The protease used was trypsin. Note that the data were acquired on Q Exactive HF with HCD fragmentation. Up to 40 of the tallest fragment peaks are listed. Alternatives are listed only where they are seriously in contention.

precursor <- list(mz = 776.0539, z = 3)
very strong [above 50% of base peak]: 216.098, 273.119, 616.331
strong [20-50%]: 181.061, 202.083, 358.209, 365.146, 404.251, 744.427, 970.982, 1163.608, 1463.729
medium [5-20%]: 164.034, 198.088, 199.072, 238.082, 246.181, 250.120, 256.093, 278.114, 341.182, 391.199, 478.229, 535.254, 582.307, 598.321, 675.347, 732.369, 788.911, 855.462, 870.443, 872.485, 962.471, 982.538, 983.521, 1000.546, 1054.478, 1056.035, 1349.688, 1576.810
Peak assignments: b2 (216.098) | b3 (273.119) | y6 (616.331) | y10 (1163.608) | y4 (404.251) | internal SNY (365.146) | internal SN (202.083) | y7 (744.427) | y16^2 (970.982) | y12 (1463.729) | b2-17 (199.072) | y9-17 (983.521) | b3-17 (256.093) | y9 (1000.546) | y13^2 (788.911) | y11 (1349.688) | y12^2 (732.369) | y6-18 (598.321) | y8-17 (855.462) | y14^2 (870.443) | y8 (872.485) | y18^2 (1056.035) | internal NYL (391.199) | internal KPD (341.182) | y2 (246.181) | y10^2 (582.307) | y11^2 (675.347) | internal ISNY (478.229) | y16-17^2 (962.471) | internal NY-28 (250.120) | b2-18 (198.088) | y13 (1576.810) | internal NY (278.114) | y9-18 (982.538)
Interpretation: SQGISNYLNWYQQKPDGTVK [very strong, 99%]
Modifications: none
Chemical formula: C104H156N28O33
Calculated monoisotopic mass: 2325.1390 Da
Intensity explained: 89%
Bond coverage: 14 of 19
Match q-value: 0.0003
Neutral mass: 2325.140 Da
Residues whose order the peaks leave open: S1-Q2, S5-N6, P15-D16, G17-T18, V19-K20